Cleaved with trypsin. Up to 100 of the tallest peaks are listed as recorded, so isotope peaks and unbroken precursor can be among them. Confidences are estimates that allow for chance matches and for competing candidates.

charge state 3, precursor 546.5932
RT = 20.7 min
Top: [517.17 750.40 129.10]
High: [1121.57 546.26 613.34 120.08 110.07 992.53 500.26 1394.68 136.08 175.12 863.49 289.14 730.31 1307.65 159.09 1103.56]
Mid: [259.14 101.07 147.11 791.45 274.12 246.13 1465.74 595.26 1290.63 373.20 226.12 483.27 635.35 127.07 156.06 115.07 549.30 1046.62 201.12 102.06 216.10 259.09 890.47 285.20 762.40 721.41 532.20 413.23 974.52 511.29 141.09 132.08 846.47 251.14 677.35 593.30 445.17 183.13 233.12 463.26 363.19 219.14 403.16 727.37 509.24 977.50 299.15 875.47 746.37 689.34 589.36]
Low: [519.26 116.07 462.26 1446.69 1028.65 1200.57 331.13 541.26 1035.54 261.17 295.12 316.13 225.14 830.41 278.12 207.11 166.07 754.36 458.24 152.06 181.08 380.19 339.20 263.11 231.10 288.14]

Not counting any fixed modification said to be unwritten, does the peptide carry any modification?
No modification to report.

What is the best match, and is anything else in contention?
DGASWEEIHLSTHR - 0.99

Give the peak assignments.
y1 175.12
y3 413.23
y4 500.26
y5 613.34
y6 750.40
y7 863.49
y8 992.53
y9 1121.57
y10 1307.65
y11 1394.68
b4 331.13
y7-NH3 846.47
y8-H2O 974.52
y9-H2O 1103.56
y10-NH3 1290.63
a3 216.10
internal-LS 201.12
internal-EE-CO 231.10
internal-EE 259.09
internal-SW 274.12
internal-WE-CO 288.14
internal-WE 316.13
internal-EIH 380.19
internal-SWE 403.16
internal-WEE 445.17
internal-EEIH 509.24
internal-SWEE 532.20
Imm-E 102.06
Imm-H 110.07
Imm-W 159.09